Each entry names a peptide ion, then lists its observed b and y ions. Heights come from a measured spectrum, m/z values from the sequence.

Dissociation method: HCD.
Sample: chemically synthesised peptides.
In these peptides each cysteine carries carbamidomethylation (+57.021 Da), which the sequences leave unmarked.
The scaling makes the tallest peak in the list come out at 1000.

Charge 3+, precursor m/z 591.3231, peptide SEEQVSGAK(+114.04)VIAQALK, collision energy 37
(147.11, 310) (y_1);(217.08, 860) (b_2);(260.20, 270) (y_2);(331.23, 320) (y_3);(346.12, 200) (b_3);(459.29, 210) (y_4);(474.18, 180) (b_4);(492.81, 140) (y_8 2+);
(528.33, 70) (y_9 2+);(530.33, 940) (y_5);(556.84, 50) (y_10 2+);(573.25, 70) (b_5);(600.36, 120) (y_11 2+);(643.41, 1000) (y_6);(649.89, 20) (y_12 2+);(660.28, 30) (b_6);
(742.48, 740) (y_7);(788.34, 40) (b_8);(984.62, 150) (y_8);(1030.48, 20) (b_9);(1055.66, 70) (y_9);(1112.68, 150) (y_10);(1199.71, 230) (y_11);(1298.78, 50) (y_12)

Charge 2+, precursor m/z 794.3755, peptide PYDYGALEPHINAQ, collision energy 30
(147.08, 260) (y_1);(218.11, 100) (y_2);(261.12, 310) (b_2);(332.16, 80) (y_3);(376.15, 1000) (b_3);(445.24, 50) (y_4);(539.21, 140) (b_4);(572.26, 250) (b_10 2+);
(582.30, 130) (y_5);(596.24, 70) (b_5);(628.80, 50) (b_11 2+);(667.27, 150) (b_6);(679.35, 890) (y_6);(685.82, 190) (b_12 2+);(721.34, 90) (b_13 2+);(780.36, 50) (b_7);
(808.39, 150) (y_7);(909.40, 170) (b_8);(921.48, 150) (y_8);(992.52, 120) (y_9);(1049.54, 330) (y_10);(1143.51, 90) (b_10);(1212.60, 190) (y_11);(1256.59, 60) (b_11);
(1327.63, 340) (y_12);(1370.64, 20) (b_12);(1490.69, 140) (y_13)

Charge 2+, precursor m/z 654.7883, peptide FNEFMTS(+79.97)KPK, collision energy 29
(147.11, 310) (y_1);(244.17, 610) (y_2);(262.12, 1000) (b_2);(372.26, 110) (y_3);(391.16, 770) (b_3);(538.23, 170) (b_4);(581.25, 420) (y_9 2+);(771.35, 280) (y_6);
(918.42, 470) (y_7);(1047.46, 260) (y_8)

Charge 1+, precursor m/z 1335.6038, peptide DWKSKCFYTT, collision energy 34
(221.11, 40) (y_2);(302.11, 780) (b_2);(430.21, 460) (b_3);(517.24, 1000) (b_4);(645.34, 310) (b_5);(805.37, 240) (b_6);(819.37, 270) (y_6);(906.40, 220) (y_7);
(952.43, 180) (b_7);(1034.50, 90) (y_8);(1115.50, 90) (b_8)

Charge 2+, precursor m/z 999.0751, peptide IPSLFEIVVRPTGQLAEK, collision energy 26
(298.18, 10) (b_3);(687.37, 20) (b_6);(843.46, 20) (y_8);(894.01, 10) (y_16 2+);(926.02, 20) (b_17 2+);(942.53, 50) (y_17 2+);(999.56, 1000) (y_9);(1098.63, 10) (y_10);
(1154.69, 20) (b_10);(1197.69, 20) (y_11);(1310.78, 10) (y_12);(1586.89, 10) (y_14)

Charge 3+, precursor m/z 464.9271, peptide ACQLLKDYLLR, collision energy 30
(175.12, 308) (y_1);(232.08, 372) (b_2);(288.20, 321) (y_2);(360.13, 192) (b_3);(401.29, 359) (y_3);(404.24, 385) (y_6 2+);(415.22, 38) (b_7 2+);(460.78, 218) (y_7 2+);
(473.22, 128) (b_4);(517.32, 269) (y_8 2+);(564.35, 641) (y_4);(581.35, 461) (y_9 2+);(661.37, 846) (y_10 2+);(679.38, 1000) (y_5);(807.47, 551) (y_6);(829.42, 77) (b_7);
(920.56, 436) (y_7);(1033.64, 128) (y_8)

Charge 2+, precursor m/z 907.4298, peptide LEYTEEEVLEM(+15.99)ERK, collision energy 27
(147.11, 40) (y_1);(243.13, 430) (b_2);(303.21, 170) (y_2);(406.20, 150) (b_3);(432.26, 60) (y_3);(507.24, 90) (b_4);(579.29, 230) (y_4);(636.29, 90) (b_5);
(654.31, 90) (y_10 2+);(704.83, 370) (y_11 2+);(708.33, 330) (y_5);(765.33, 90) (b_6);(786.37, 1000) (y_12 2+);(821.42, 500) (y_6);(834.38, 40) (b_13 2+);(850.89, 150) (y_13 2+);
(894.37, 150) (b_7);(920.49, 320) (y_7);(993.44, 120) (b_8);(1049.53, 330) (y_8);(1106.53, 50) (b_9);(1178.57, 390) (y_9);(1307.61, 270) (y_10);(1382.60, 30) (b_11);
(1408.66, 240) (y_11);(1571.73, 190) (y_12)

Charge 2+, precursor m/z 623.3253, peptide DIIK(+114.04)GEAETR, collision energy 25
(175.12, 40) (y_1);(229.12, 330) (b_2);(276.17, 80) (y_2);(342.20, 140) (b_3);(405.21, 50) (y_3);(452.73, 320) (y_7 2+);(476.25, 100) (y_4);(509.27, 880) (y_8 2+);
(565.81, 130) (y_9 2+);(584.34, 180) (b_4);(605.29, 100) (y_5);(641.36, 20) (b_5);(662.31, 1000) (y_6);(770.40, 50) (b_6);(841.44, 20) (b_7);(904.45, 590) (y_7);
(970.48, 30) (b_8);(1017.53, 270) (y_8);(1071.53, 30) (b_9)

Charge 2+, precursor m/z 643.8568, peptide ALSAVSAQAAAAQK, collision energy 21
(147.11, 110) (y_1);(185.13, 220) (b_2);(272.16, 130) (b_3);(275.17, 100) (y_2);(343.20, 280) (b_4);(346.21, 230) (y_3);(417.25, 320) (y_4);(442.27, 510) (b_5);
(472.76, 70) (y_10 2+);(488.28, 170) (y_5);(508.28, 30) (y_11 2+);(529.30, 130) (b_6);(551.80, 280) (y_12 2+);(559.32, 200) (y_6);(600.34, 70) (b_7);(608.34, 30) (y_13 2+);
(687.38, 260) (y_7);(728.39, 60) (b_8);(758.42, 280) (y_8);(799.43, 70) (b_9);(845.45, 1000) (y_9);(870.47, 90) (b_10);(941.51, 60) (b_11);(944.52, 270) (y_10);
(1012.54, 30) (b_12);(1015.55, 80) (y_11);(1102.59, 190) (y_12);(1140.60, 30) (b_13)

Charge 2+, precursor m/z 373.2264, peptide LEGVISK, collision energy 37
(147.11, 270) (y_1);(234.14, 1000) (y_2);(243.13, 120) (b_2);(300.16, 70) (b_3);(347.23, 330) (y_3);(399.22, 20) (b_4);(446.30, 20) (y_4);(503.32, 160) (y_5);
(632.36, 90) (y_6)

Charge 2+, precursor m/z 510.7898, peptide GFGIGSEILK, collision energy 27
(147.11, 100) (y_1);(205.10, 570) (b_2);(260.20, 120) (y_2);(262.12, 670) (b_3);(373.28, 50) (y_3);(375.20, 80) (b_4);(380.23, 40) (y_7 2+);(408.74, 20) (y_8 2+);
(482.28, 50) (y_9 2+);(589.36, 70) (y_5);(646.38, 1000) (y_6);(759.46, 130) (y_7);(816.48, 850) (y_8)

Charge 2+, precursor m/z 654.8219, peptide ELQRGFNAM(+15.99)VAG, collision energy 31
(147.08, 180) (y_2);(243.13, 90) (b_2);(246.14, 130) (y_3);(393.18, 50) (y_4);(423.22, 120) (b_7 2+);(458.74, 1000) (b_8 2+);(527.29, 130) (b_4);(532.25, 780) (b_9 2+);
(581.79, 90) (b_10 2+);(584.32, 40) (b_5);(731.38, 150) (b_6);(845.43, 230) (b_7);(916.46, 530) (b_8);(1063.50, 740) (b_9);(1162.57, 70) (b_10)

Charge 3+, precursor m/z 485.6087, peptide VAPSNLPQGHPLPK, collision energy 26
(147.11, 29) (y_1);(171.11, 314) (b_2);(244.17, 257) (y_2);(437.25, 343) (y_8 2+);(454.30, 171) (y_4);(493.79, 57) (y_9 2+);(550.81, 143) (y_10 2+);(594.33, 343) (y_11 2+);
(642.86, 1000) (y_12 2+);(648.38, 114) (y_6);(678.38, 86) (y_13 2+);(776.44, 29) (y_7);(873.49, 571) (y_8)

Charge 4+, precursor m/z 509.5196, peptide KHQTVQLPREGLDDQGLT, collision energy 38
(120.07, 1000) (y_1);(233.15, 60) (y_2);(266.16, 250) (b_2);(297.67, 50) (b_5 2+);(361.70, 120) (b_6 2+);(394.22, 80) (b_3);(418.24, 90) (b_7 2+);(495.27, 80) (b_4);
(539.95, 70) (b_14 3+);(594.34, 110) (b_5);(601.64, 30) (b_16 3+);(637.85, 100) (b_11 2+);(694.39, 100) (b_12 2+);(722.39, 160) (b_6);(751.91, 260) (b_13 2+);(809.42, 270) (b_14 2+);
(835.48, 60) (b_7);(901.96, 60) (b_16 2+)